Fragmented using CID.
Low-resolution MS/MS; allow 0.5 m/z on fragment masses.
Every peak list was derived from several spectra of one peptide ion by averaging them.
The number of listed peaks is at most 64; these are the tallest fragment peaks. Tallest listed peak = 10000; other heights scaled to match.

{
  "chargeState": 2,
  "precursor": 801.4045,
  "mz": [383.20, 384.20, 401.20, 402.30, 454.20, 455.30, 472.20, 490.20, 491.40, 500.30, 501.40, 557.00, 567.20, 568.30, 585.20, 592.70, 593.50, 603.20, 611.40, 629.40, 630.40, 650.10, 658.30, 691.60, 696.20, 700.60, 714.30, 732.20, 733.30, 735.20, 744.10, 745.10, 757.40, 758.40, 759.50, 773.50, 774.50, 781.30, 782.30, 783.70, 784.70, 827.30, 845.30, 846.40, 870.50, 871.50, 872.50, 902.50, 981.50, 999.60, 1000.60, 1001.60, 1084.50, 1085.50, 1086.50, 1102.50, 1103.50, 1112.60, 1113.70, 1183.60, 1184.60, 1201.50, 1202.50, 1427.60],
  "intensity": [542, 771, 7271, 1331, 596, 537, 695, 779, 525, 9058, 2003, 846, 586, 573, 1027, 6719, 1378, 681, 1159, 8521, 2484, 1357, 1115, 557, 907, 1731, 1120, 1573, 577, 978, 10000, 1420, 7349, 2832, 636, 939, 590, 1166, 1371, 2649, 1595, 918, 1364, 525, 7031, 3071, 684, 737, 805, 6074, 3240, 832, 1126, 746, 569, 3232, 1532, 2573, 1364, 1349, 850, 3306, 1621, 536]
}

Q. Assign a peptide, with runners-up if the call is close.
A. DSTDALELKEVPER
Reliability: almost certain, 99%
Lower-ranked matches: none in contention

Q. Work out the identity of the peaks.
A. 401.20 [y3+], 500.30 [y4+], 629.40 [y5+], 757.40 [y6+], 870.50 [y7+], 999.60 [y8+], 1112.60 [y9+], 557.00 [y9++], 700.60 [y12++], 744.10 [y13++], 490.20 [b5+], 603.20 [b6+], 732.20 [b7+], 845.30 [b8+], 1102.50 [b10+], 1201.50 [b11+], 1427.60 [b13+], 383.20 [y3-H2O+], 384.20 [y3-NH3+], 981.50 [y8-H2O+], 472.20 [b5-H2O+], 585.20 [b6-H2O+], 714.30 [b7-H2O+], 827.30 [b8-H2O+], 1084.50 [b10-H2O+], 650.10 [y11++ or b12++], 1183.60 [y10+ or b11-H2O+], 402.30 [y3+ iso1], 501.40 [y4+ iso1], 630.40 [y5+ iso1], 733.30 [b7+ iso1], 758.40 [y6+ iso1], 846.40 [b8+ iso1], 871.50 [y7+ iso1], 1000.60 [y8+ iso1], 1103.50 [b10+ iso1], 1113.70 [y9+ iso1], 1202.50 [b11+ iso1]

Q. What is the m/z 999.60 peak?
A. That peak, m/z 999.60, is y8+: the last 8 residues (ELKEVPER), charge 1+.